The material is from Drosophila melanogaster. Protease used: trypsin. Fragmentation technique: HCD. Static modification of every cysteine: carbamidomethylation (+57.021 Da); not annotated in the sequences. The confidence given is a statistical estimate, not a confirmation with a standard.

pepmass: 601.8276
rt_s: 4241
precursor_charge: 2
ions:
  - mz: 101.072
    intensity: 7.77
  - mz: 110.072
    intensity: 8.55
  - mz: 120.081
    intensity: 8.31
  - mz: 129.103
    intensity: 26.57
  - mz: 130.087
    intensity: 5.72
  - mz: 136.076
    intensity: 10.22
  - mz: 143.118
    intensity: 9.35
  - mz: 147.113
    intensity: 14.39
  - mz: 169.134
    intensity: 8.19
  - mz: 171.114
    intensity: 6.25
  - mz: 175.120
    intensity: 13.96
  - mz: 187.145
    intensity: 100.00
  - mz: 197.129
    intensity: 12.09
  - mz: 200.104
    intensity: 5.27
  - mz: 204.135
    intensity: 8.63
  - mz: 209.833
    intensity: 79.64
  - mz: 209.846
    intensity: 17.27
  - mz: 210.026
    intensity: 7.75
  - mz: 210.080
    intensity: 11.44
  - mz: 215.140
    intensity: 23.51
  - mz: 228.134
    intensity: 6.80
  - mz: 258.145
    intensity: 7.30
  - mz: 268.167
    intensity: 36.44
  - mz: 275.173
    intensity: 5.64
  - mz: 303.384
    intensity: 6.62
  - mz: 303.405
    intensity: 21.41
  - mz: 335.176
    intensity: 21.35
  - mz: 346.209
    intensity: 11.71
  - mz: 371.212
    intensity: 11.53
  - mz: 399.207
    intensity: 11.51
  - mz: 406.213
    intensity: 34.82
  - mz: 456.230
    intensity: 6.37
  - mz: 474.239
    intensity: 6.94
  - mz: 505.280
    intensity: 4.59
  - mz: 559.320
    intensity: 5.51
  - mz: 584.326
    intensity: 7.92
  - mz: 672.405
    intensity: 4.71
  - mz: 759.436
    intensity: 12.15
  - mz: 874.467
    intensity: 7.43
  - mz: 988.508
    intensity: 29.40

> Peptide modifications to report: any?
The answer is no.

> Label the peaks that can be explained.
147.113  y1
275.173  y2
346.209  y3
559.320  y5
672.405  y6
759.436  y7
874.467  y8
988.508  y9
215.140  b2
129.103  y1-H2O
130.087  y1-NH3
258.145  y2-NH3
371.212  y7-H2O^2
197.129  b2-H2O
187.145  a2
101.072  Q immonium

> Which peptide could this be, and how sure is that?
1) TLNDSLNVAQK (confident, 99%)

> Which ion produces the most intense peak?
Peak m/z 187.145 -> a2: the first 2 residues (TL), charge 1+, minus CO.

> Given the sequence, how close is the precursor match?
Error in ppm: +8.6 (calculated m/z 601.8224).

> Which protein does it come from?
Probable cytochrome P450 12d1 proximal, mitochondrial (Cyp12d1-p, P82712), residues 269 to 279.